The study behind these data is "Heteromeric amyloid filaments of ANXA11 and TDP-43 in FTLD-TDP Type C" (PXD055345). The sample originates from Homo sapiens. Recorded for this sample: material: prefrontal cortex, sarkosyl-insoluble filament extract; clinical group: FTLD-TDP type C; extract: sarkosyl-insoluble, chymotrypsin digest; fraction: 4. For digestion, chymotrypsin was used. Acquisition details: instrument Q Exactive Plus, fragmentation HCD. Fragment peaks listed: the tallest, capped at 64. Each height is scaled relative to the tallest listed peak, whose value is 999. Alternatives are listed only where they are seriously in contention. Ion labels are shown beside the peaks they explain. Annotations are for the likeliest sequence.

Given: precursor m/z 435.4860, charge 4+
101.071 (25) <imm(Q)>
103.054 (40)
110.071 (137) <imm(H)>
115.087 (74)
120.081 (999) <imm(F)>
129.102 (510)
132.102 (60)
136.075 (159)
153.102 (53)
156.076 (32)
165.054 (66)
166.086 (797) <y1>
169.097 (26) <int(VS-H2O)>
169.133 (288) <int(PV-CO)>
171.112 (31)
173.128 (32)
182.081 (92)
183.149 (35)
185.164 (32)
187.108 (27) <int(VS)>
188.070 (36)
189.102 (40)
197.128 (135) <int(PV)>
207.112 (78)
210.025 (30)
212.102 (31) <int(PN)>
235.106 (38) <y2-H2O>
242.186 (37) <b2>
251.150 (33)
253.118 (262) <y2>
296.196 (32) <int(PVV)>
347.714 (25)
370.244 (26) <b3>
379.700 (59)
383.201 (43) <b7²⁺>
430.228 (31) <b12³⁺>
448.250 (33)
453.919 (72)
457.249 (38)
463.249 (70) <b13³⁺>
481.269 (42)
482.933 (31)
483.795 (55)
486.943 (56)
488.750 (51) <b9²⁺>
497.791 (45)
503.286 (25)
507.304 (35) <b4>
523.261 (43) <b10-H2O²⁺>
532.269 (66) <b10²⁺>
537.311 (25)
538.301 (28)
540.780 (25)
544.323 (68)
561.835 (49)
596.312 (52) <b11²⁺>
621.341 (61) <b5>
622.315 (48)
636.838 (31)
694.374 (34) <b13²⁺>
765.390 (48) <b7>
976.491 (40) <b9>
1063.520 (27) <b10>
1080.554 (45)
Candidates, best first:
1. LKQHNSGPNSKPVVSF	confident
Error: -0.8 ppm
Explained intensity: 61%
Cleavages seen: 12 of 15
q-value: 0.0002
Protein: Succinate--CoA ligase [ADP/GDP-forming] subunit alpha, mitochondrial (SUCLG1, P53597)
Taxon: Homo sapiens
Observed mass: 1737.915 Da